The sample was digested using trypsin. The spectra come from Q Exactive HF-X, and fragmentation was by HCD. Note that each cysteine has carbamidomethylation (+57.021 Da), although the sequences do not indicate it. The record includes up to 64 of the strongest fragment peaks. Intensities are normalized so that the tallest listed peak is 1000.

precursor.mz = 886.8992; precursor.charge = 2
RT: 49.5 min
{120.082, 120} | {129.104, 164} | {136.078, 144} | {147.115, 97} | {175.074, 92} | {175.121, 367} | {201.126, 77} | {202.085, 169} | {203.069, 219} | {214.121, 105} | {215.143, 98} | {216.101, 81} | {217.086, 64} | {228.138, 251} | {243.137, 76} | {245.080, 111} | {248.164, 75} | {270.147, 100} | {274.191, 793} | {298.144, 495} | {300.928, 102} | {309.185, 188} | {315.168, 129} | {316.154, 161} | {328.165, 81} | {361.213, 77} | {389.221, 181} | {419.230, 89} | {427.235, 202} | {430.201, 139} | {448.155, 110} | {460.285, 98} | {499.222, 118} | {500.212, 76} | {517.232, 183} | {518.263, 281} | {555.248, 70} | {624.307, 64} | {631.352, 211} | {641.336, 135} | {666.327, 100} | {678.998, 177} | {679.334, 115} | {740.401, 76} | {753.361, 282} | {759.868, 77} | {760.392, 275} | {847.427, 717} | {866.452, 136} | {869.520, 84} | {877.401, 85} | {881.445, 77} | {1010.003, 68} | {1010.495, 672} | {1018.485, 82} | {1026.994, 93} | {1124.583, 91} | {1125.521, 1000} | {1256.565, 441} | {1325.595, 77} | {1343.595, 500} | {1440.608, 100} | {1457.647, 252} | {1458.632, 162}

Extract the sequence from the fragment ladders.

A neutral mass of 1771.784 Da follows from the precursor at m/z 886.8992 with charge 2+.

The y series goes from the C-terminus, and its starting value is water plus a proton (19.018):
y1 175.121: +156.103 = R
y2 274.191: +99.070 = V
y3 389.221: +115.030 = D
y4 518.263: +129.042 = E
y5 631.352: +113.089 = L/I
y6 760.392: +129.040 = E
y7 847.427: +87.035 = S
y8 1010.495: +163.068 = Y
y9 1125.521: +115.026 = D
y10 1256.565: +131.044 = M
y11 1343.595: +87.030 = S
y12 1457.647: +114.052 = N
MH+ - last y ion: 315.14 = a stretch that the mass alone does not identify

We read the b series from the N-terminus, starting from a proton (1.007):
b2 203.069: +202.062 = a mass that would fit A + M, or D + S
b3 316.154: +113.085 = L/I
b4 430.201: +114.047 = N
b5 517.232: +87.031 = S

These singly charged ions give only part of the sequence: (202.062 Da)LNSMDYSELEDVR. L = Leu or Ile.

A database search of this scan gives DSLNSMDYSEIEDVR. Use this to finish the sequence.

- DS: calculated 202.059, observed 202.062
The peptide's calculated mass is 1771.757 Da.

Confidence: 99%
Peaks accounted for: 136.078 [imm(Y)], 175.074 [a2], 175.121 [y1], 201.126 [int SL], 202.085 [int NS], 203.069 [b2], 215.143 [int EI-CO], 217.086 [int SE], 228.138 [int LN], 243.137 [int EI], 245.080 [int ED], 274.191 [y2], 298.144 [b3-H2O], 315.168 [int SLN], 316.154 [b3], 389.221 [y3], 430.201 [b4], 448.155 [int NSMD], 499.222 [b5-H2O], 500.212 [b5-NH3], 517.232 [b5], 518.263 [y4], 631.352 [y5], 760.392 [y6], 847.427 [y7], 1010.495 [y8], 1125.521 [y9], 1256.565 [y10], 1325.595 [y11-H2O], 1343.595 [y11], 1440.608 [y12-NH3], 1457.647 [y12]